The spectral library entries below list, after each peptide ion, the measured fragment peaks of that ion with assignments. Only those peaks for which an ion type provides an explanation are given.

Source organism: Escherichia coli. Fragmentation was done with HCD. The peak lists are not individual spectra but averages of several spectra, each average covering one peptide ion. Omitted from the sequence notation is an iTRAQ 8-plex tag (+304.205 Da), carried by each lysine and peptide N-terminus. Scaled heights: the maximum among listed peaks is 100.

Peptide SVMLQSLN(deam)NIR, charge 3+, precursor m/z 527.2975
101.072 | 38 = Imm-Q
104.054 | 71 = Imm-M
158.094 | 18 = y1-NH3
173.130 | 26 = internal SL-CO
175.120 | 86 = y1
201.125 | 12 = internal SL
230.079 | 17 = internal N(deam)N
271.179 | 14 = y2-NH3
288.205 | 13 = y2
305.211 | 34 = cleaved tag
385.220 | 11 = y3-NH3
392.244 | 68 = b1
402.249 | 90 = y3
463.319 | 22 = a2
491.314 | 100 = b2
517.277 | 72 = y4
594.359 | 18 = a3
622.355 | 86 = b3
630.361 | 19 = y5
717.393 | 44 = y6
735.446 | 14 = b4
828.431 | 17 = y7-NH3
845.454 | 19 = y7
P(correct): 0.98

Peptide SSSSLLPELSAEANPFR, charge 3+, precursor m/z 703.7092
102.056 | 12 = Imm-E
158.094 | 7 = y1-NH3
159.078 | 8 = internal SA
175.120 | 37 = y1
199.109 | 62 = internal PE-CO
201.089 | 7 = internal AE
201.126 | 7 = internal SL
227.104 | 100 = internal PE
305.212 | 16 = cleaved tag
340.190 | 21 = internal LPE
392.245 | 15 = b1
402.217 | 23 = y3-NH3
419.244 | 23 = y3
479.278 | 7 = b2
516.261 | 8 = y4-NH3
533.285 | 14 = y4
548.299 | 9 = b3-H2O
566.310 | 12 = b3
604.325 | 32 = y5
625.348 | 10 = a4
635.333 | 45 = b4-H2O
653.343 | 61 = b4
733.369 | 27 = y6
738.434 | 23 = a5
748.418 | 28 = b5-H2O
766.429 | 82 = b5
804.406 | 28 = y7
879.513 | 60 = b6
891.438 | 59 = y8
1004.524 | 32 = y9
1105.609 | 10 = b8
1133.568 | 14 = y10
1230.624 | 50 = y11
P(correct): 0.99

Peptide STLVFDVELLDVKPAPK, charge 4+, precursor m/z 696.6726
102.056 | 20 = Imm-E
141.103 | 30 = internal PA-CO
169.098 | 17 = internal PA
187.109 | 23 = internal DV-CO
215.105 | 15 = internal DV
215.140 | 10 = internal TL
229.120 | 26 = internal VE
263.104 | 37 = internal FD
274.690 | 23 = y2^2
305.211 | 53 = cleaved tag
362.174 | 19 = internal VFD
392.245 | 16 = b1
451.318 | 68 = y1
493.292 | 31 = b2
548.372 | 100 = y2
574.886 | 19 = y5^2
578.383 | 11 = a3
588.370 | 18 = b3-H2O
606.378 | 84 = b3
619.409 | 13 = y3
647.409 | 21 = internal DVK
681.936 | 17 = y7^2
705.447 | 78 = b4
716.463 | 88 = y4
738.480 | 16 = y8^2
760.490 | 16 = internal LDVK
852.516 | 15 = b5
967.544 | 80 = b6
1066.615 | 15 = b7
1195.656 | 34 = b8
P(correct): 0.99